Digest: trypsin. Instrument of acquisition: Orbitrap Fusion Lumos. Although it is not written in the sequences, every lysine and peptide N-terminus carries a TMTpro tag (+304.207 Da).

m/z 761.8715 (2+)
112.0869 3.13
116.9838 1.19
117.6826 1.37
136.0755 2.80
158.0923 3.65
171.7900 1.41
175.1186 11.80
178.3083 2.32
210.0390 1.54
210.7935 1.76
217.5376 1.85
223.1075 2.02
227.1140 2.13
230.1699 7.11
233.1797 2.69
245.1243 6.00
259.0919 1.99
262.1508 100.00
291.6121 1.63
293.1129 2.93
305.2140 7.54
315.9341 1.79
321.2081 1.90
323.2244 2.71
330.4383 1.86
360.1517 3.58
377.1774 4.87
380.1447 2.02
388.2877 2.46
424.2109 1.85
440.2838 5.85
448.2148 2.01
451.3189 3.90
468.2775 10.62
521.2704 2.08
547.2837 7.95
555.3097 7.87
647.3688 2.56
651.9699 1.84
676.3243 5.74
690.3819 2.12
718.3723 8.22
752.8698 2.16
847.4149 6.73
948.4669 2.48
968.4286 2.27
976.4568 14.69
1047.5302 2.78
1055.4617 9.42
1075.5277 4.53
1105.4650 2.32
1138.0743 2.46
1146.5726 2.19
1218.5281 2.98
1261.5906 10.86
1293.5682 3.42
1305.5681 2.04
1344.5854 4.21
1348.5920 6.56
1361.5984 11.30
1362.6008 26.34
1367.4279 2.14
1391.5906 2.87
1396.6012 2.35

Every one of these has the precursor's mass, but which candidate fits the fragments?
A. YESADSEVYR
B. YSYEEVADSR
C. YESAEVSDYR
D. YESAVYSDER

Candidate B: YSYEEVADSR. b and y ions matched: 3 for A, 16 for B, 3 for C and 3 for D.

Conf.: 99%
Marked peaks: 112.0869 (imm(R-NH3)) | 136.0755 (imm(Y)) | 158.0923 (y1-NH3) | 175.1186 (y1) | 245.1243 (y2-NH3) | 259.0919 (int EE) | 262.1508 (y2) | 293.1129 (int YE) | 305.2140 (cleaved tag) | 360.1517 (y3-NH3) | 377.1774 (y3) | 380.1447 (int SYE) | 440.2838 (a1) | 448.2148 (y4) | 468.2775 (b1) | 547.2837 (y5) | 555.3097 (b2) | 676.3243 (y6) | 690.3819 (a3) | 718.3723 (b3) | 752.8698 (p-H2O^2+) | 847.4149 (b4) | 948.4669 (a5) | 968.4286 (y8) | 976.4568 (b5) | 1047.5302 (a6) | 1055.4617 (y9) | 1075.5277 (b6) | 1146.5726 (b7) | 1261.5906 (b8)